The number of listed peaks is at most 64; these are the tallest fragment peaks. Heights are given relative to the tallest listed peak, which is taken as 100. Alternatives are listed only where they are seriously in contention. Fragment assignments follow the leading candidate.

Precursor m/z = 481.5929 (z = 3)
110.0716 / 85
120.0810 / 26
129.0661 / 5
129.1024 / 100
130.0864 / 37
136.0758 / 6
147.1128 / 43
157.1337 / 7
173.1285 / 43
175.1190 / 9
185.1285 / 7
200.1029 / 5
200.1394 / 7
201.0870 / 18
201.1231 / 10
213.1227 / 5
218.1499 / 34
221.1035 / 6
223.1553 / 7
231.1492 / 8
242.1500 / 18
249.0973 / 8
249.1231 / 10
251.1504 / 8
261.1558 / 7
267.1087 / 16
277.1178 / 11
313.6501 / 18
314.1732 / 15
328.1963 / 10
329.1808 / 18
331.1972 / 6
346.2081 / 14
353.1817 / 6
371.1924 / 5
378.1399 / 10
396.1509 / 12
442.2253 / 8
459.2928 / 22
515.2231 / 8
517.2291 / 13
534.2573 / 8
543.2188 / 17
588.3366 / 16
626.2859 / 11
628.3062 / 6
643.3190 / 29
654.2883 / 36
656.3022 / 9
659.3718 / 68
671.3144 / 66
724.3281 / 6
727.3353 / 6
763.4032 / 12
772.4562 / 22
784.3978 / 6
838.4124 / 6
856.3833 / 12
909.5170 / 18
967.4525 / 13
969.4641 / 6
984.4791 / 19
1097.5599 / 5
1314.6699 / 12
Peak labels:
ion	m/z
y1-H2O	129.10
H immonium	110.07
y6	659.37
b5	671.31
y1	147.11
y1-NH3	130.09
b5-NH3	654.29
y2	218.15
a5	643.32
F immonium	120.08
y4	459.29
y7	772.46
b8	984.48
internal AE	201.09
y8	909.52
internal LQ	242.15
y3-NH3	329.18
internal FEEH	543.22
y5	588.34
internal EH	267.11
internal IAE	314.17
y3	346.21
b8-NH3	967.45
b4-NH3	517.23
y11	1314.67
internal EEH	396.15
internal FE	277.12
internal FE-CO	249.12
y2-NH3	201.12
y3-H2O	328.20
internal EEH-H2O	378.14
internal EH-H2O	249.10
b4	534.26
internal HI	251.15
y2-H2O	200.14
internal HI-CO	223.16
internal IA-CO	157.13
internal IA	185.13
internal ELQ-H2O	353.18
b6	784.40
b7-NH3	838.41
b9	1097.56
internal QA	200.10
internal ELQ	371.19
Sequence: KFEEHIAELQAK, confident
PTMs: none | Theoretical neutral mass: 1441.7565 Da | Precursor mass error: +0.2 ppm | Matched intensity: 82% | Bonds covered: 9 of 11 | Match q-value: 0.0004

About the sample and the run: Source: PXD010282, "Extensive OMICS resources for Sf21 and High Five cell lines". Organisms in this study: Spodoptera frugiperda and Trichoplusia ni. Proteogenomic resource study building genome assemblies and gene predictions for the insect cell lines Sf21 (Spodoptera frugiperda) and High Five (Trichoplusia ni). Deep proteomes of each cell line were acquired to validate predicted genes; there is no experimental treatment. Digestion: trypsin. Note that fragments of known charge are reported as if singly charged.